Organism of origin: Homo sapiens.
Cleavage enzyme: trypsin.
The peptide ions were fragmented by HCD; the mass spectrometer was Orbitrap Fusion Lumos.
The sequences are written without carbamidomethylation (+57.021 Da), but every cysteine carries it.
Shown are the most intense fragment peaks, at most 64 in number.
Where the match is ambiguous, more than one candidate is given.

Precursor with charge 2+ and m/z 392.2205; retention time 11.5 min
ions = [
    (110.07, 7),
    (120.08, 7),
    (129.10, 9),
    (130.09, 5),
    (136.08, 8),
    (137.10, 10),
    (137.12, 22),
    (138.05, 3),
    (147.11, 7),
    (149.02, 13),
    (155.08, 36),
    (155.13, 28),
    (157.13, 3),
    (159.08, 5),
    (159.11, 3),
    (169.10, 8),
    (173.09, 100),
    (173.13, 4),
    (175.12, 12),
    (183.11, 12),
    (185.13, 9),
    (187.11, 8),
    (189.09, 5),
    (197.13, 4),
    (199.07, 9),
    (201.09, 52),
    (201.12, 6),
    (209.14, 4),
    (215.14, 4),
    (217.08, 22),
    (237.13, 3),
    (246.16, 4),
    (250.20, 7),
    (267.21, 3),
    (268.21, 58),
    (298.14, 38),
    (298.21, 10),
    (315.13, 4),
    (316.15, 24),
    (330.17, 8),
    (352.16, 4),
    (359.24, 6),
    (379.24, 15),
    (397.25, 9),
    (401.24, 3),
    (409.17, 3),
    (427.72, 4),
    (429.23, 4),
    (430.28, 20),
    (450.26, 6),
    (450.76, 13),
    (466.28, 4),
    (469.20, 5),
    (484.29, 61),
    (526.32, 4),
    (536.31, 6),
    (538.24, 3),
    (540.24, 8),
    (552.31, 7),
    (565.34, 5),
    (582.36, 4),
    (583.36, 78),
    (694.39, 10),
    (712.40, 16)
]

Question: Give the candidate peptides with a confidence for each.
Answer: AEVSELK(+8.01), very high

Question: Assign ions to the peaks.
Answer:
- a2, 173.09
- y5, 583.36
- y4, 484.29
- y2, 268.21
- b2, 201.09
- internal-EVS-H2O, 298.14
- y1, 155.13
- internal-EVS, 316.15
- internal-SE, 217.08
- y1-H2O, 137.12
- y6, 712.40
- y3-H2O, 379.24
- y6-H2O, 694.39
- y3, 397.25
- internal-SE-H2O, 199.07
- internal-VS-H2O, 169.10
- internal-SEL, 330.17
- internal-VS, 187.11
- y2-H2O, 250.20
- internal-SE-CO, 189.09
- y5-H2O, 565.34
- y4-H2O, 466.28
- internal-VSEL, 429.23
- internal-VS-CO, 159.11